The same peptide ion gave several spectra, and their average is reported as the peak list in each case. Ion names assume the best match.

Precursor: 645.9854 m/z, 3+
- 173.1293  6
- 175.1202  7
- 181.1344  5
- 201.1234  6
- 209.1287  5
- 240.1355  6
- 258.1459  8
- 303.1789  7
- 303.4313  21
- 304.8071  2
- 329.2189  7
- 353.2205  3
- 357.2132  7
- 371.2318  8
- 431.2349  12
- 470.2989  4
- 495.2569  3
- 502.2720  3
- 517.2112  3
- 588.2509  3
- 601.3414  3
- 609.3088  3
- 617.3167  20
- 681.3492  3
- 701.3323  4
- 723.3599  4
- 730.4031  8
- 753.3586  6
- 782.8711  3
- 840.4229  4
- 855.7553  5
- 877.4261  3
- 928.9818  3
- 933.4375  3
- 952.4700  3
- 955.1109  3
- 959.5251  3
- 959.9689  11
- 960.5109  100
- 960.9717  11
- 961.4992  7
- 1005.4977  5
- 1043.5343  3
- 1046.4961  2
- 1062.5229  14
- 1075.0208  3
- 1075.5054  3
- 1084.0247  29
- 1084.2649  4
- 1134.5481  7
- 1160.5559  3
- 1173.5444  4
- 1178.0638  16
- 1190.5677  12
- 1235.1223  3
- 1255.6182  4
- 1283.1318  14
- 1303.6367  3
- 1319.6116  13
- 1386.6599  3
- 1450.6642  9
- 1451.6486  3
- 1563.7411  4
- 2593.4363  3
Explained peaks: y1 (175.1202); y2 (303.1789); y3 (431.2349); y5 (730.4031); y6 (877.4261); y7 (1005.4977); y8 (1062.5229); y9 (1190.5677); b3 (258.1459); b4 (357.2132); b5 (470.2989); b12 (1319.6116); y9-NH3 (1173.5444); y10-CH4SO (1255.6182); b3-H2O (240.1355); a4 (329.2189); internal-SAVL (371.2318)
Match: VSAVLM(ox)EQGQM(ox)IWQQR
Probability: 99%
Modifications: oxidation on M6 and oxidation on M11 | Elemental formula: C82H134N24O26S2 | Explained intensity: 26% | Cleavages seen: 12 of 15 | Protein: Outer membrane protein assembly factor BamB (bamB, P77774) | Organism: Escherichia coli | Order not shown by the fragments: V1-A3, M6-E7

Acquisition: Sample from Escherichia coli. How were the ions fragmented? By HCD.